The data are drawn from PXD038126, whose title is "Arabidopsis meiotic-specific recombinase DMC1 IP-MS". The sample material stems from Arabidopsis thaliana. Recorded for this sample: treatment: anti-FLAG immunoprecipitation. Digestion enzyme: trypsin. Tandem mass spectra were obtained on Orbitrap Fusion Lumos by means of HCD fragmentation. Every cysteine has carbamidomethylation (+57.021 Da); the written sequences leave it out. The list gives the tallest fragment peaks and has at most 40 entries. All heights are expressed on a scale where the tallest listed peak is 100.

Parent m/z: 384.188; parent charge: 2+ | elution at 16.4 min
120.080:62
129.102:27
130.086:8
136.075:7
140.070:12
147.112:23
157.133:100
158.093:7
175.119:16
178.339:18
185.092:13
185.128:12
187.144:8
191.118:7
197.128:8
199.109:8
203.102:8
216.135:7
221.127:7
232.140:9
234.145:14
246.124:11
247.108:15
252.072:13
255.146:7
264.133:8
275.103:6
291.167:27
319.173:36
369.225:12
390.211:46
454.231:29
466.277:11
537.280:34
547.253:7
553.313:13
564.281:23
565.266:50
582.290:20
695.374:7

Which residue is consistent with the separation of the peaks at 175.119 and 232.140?
The observed gap, 57.021, agrees with the residue mass of glycine (G), 57.021.

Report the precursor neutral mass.
Take the m/z, subtract 1.00728, multiply what remains by 2, and you get 766.361 Da.

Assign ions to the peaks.
| m/z | ion |
|---|---|
| 175.119 | y1 |
| 232.140 | y2 |
| 319.173 | y3 |
| 390.211 | y4 |
| 537.280 | y5 |
| 158.093 | y1-NH3 |
| 203.102 | a2 |
| 120.080 | immonium F |

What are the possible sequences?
{"ETFASGR": "99%"}

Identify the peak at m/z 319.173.
m/z 319.173: y3, the last 3 residues (SGR), charge 1+.